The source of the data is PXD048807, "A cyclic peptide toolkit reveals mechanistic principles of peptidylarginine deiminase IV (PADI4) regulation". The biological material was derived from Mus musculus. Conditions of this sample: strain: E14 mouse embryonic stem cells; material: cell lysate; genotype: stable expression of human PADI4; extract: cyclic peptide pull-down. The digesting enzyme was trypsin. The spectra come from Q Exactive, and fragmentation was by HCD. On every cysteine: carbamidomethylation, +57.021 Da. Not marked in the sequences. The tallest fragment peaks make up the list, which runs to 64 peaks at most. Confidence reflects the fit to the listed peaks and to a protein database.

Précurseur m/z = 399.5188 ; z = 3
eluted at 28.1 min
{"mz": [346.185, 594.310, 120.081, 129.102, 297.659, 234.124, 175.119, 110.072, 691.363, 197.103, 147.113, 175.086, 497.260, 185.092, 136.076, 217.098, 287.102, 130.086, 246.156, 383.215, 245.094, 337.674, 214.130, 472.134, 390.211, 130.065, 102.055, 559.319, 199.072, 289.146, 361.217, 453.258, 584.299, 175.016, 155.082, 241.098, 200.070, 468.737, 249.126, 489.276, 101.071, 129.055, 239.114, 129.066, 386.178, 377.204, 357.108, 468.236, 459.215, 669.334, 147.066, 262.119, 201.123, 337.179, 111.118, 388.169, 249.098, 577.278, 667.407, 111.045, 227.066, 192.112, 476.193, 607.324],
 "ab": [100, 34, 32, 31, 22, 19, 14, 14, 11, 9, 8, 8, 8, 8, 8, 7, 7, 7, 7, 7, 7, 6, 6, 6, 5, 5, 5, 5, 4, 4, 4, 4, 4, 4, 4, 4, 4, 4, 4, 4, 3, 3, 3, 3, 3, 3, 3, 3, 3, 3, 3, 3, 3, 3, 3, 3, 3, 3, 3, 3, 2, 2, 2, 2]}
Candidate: NFEDPPNHAR
Assignment confidence: almost certain, 99%
Modified residues: none | Theoretical neutral mass: 1195.5370 Da | Explained intensity: 58% | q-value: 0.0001 | Neutral mass: 1195.535 Da
Marked peaks:
ion	m/z
immonium E	102.055
immonium H	110.072
immonium F	120.081
y1	175.119
y3++	192.112
a2	234.124
b2-NH3	245.094
y2	246.156
b2	262.119
y5-NH3++	289.146
y5++	297.659
y6-NH3++	337.674
y6++	346.185
y3	383.215
y8-H2O++	459.215
y4	497.260
y5-NH3	577.278
y5	594.310
y6	691.363